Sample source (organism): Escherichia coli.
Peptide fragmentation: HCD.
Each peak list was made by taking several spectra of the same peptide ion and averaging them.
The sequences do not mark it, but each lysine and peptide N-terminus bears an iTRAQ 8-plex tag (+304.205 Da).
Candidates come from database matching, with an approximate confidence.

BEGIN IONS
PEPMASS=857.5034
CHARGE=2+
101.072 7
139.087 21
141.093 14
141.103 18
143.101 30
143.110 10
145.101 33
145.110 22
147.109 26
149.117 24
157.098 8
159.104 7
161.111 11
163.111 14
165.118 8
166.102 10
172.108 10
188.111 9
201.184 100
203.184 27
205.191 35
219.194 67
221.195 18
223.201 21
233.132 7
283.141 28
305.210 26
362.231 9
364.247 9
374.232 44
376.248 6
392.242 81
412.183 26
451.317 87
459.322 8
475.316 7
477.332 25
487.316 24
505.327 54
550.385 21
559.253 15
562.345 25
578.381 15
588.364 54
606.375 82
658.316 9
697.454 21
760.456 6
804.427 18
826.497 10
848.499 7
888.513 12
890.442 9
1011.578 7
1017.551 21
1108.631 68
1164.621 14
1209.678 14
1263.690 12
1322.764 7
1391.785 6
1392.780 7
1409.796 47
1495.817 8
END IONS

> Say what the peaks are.
101.072: immonium Q | 283.141: internal PGQ | 305.210: cleaved tag | 364.247: a1 | 392.242: b1 | 412.183: internal PGQE | 451.317: y1 | 477.332: a2 | 487.316: b2-H2O | 505.327: b2 | 550.385: y2 | 559.253: internal PGQEF | 578.381: a3 | 588.364: b3-H2O | 606.375: b3 | 658.316: internal PGQEFV | 697.454: y3 | 760.456: b5 | 826.497: y4 | 848.499: precursor-H2O^2 | 888.513: b6 | 1011.578: y6 | 1017.551: b7 | 1108.631: y7 | 1164.621: b8 | 1209.678: y8 | 1263.690: b9 | 1322.764: y9

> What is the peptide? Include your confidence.
SLTPGQEFVK
Estimated probability: 99%

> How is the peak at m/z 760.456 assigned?
The peak at m/z 760.456 is assigned to b5, which represents the first 5 residues (SLTPG), charge 1+.

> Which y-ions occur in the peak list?
y1, y2, y3, y4, y6, y7, y8 and y9.

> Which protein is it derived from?
Signal recognition particle protein (ffh, P0AGD7), residues 67 to 76.

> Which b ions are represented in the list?
b1, b2, b3, b5, b6, b7, b8 and b9.